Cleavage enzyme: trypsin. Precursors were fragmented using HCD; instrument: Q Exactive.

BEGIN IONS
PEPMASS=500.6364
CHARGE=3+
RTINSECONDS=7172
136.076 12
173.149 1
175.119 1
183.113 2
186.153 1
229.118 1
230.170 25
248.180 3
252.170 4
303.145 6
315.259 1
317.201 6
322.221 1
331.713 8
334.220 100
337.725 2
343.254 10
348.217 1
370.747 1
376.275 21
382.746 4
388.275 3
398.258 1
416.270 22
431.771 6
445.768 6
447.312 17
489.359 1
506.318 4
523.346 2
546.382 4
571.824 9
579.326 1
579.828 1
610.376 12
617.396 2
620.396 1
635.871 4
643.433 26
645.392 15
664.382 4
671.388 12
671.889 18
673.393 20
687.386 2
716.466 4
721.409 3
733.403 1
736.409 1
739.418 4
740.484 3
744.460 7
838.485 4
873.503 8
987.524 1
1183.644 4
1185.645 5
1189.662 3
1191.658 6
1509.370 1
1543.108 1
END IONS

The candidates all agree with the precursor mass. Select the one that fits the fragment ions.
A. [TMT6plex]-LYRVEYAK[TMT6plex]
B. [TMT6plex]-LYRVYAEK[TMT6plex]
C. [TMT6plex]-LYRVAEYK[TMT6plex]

A fits best.

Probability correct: 0.99
Assigned peaks: {"Y immonium": 136.076, "intact tag": 230.170, "a1": 315.259, "b3^2": 331.713, "b1": 343.254, "y1": 376.275, "b5^2": 445.768, "y2": 447.312, "b2": 506.318, "y7^2": 579.326, "y7^2 isotope": 579.828, "y3": 610.376, "b3-NH3": 645.392, "y4-H2O": 721.409, "y4": 739.418, "b4-NH3": 744.460, "y5": 838.485, "b5-NH3": 873.503}